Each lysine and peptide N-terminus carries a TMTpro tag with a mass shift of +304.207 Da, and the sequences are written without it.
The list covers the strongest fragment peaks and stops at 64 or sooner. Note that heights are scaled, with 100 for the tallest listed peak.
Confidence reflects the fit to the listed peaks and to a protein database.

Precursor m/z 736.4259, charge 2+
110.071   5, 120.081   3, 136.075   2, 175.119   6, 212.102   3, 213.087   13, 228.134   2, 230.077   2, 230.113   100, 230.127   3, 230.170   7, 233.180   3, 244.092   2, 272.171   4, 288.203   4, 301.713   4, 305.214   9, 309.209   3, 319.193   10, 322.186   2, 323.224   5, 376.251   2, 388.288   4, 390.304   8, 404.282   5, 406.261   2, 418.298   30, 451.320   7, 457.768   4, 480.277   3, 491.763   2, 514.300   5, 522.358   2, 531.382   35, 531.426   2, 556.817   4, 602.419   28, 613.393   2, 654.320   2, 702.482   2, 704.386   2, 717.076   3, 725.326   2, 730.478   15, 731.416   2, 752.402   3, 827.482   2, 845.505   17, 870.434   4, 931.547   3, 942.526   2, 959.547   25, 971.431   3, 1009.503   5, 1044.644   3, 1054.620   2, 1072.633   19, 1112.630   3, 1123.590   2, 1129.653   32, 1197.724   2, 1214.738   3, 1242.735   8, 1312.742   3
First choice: ILAQDNLGLPN, 99%
Elemental formula: C59[13C]7H111N15[15N]2O20
Theoretical neutral mass: 1470.8367 Da
Mass error: +0.4 ppm
Bond coverage: 9 of 10
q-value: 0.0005
Source protein: Nidogen-1 (Nid1, P10493)
Position in protein: 1100-1110
Peptide ends: one end was not made by the enzyme
Stretches of unproven order: P10-N11
Marked peaks:
110.071   5 (?), 120.081   3 (?), 136.075   2 (?), 175.119   6 (?), 212.102   3 (y2-H2O), 213.087   13 (y2-NH3), 228.134   2 (NL internal), 230.077   2 (DN internal), 230.113   100 (y2), 230.127   3 (?), 230.170   7 (?), 233.180   3 (?), 244.092   2 (QD internal), 272.171   4 (?), 288.203   4 (?), 301.713   4 (?), 305.214   9 (tag ion), 309.209   3 (?), 319.193   10 (?), 322.186   2 (?), 323.224   5 (?), 376.251   2 (?), 388.288   4 (?), 390.304   8 (a1), 404.282   5 (?), 406.261   2 (?), 418.298   30 (b1), 451.320   7 (?), 457.768   4 (?), 480.277   3 (?), 491.763   2 (?), 514.300   5 (?), 522.358   2 (?), 531.382   35 (b2), 531.426   2 (?), 556.817   4 (?), 602.419   28 (b3), 613.393   2 (?), 654.320   2 (?), 702.482   2 (a4), 704.386   2 (?), 717.076   3 (?), 725.326   2 (?), 730.478   15 (b4), 731.416   2 (?), 752.402   3 (?), 827.482   2 (?), 845.505   17 (b5), 870.434   4 (y8), 931.547   3 (a6), 942.526   2 (b6-NH3), 959.547   25 (b6), 971.431   3 (?), 1009.503   5 (?), 1044.644   3 (?), 1054.620   2 (b7-H2O), 1072.633   19 (b7), 1112.630   3 (b8-NH3), 1123.590   2 (?), 1129.653   32 (b8), 1197.724   2 (?), 1214.738   3 (a9), 1242.735   8 (b9), 1312.742   3 (?)

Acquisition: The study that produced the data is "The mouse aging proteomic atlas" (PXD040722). This sample is of Mus musculus origin. Conditions of this sample: strain: C57BL/6J; genotype: wild type; mixed in run: ages 6, 15, 24 and 30 months. Digestion: trypsin. Which instrument? Orbitrap Fusion Lumos.